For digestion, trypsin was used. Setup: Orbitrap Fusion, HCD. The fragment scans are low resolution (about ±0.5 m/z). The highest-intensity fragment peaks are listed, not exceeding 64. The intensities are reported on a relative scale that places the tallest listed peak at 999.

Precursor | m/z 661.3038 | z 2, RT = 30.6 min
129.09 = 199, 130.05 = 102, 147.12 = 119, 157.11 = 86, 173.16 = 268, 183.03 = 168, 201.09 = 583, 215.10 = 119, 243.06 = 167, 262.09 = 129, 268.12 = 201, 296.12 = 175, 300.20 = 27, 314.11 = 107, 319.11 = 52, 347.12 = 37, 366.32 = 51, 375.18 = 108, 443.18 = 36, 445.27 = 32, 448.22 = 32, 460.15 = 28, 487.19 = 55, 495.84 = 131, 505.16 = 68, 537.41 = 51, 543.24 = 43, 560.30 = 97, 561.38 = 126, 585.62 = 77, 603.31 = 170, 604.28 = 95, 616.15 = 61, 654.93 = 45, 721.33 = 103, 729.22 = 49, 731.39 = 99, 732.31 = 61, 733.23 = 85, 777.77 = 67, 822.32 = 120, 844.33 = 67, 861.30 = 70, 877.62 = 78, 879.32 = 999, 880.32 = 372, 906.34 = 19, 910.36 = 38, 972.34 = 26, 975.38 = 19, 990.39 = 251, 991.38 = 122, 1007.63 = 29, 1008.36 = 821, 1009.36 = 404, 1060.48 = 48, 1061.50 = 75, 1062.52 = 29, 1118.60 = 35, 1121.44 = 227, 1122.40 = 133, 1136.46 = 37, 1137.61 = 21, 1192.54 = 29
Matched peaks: [(147.12, "y1 +K"), (1121.44, "y9"), (561.38, "y9 2+"), (1192.54, "y10 +A"), (201.09, "b2 +EA"), (616.15, "b5 +MQR"), (1061.50, "b9"), (129.09, "y1-H2O"), (243.06, "y2-H2O"), (183.03, "b2-H2O"), (314.11, "b3-H2O"), (729.22, "b6-H2O"), (972.34, "b8-H2O"), (173.16, "a2"), (495.84, "y8 2+ or b8 2+"), (990.39, "b8 or y8"), (1062.52, "b9 13C"), (1122.40, "y9 13C")]
Sequence: EAMQRMDQANK
Match probability: 0.70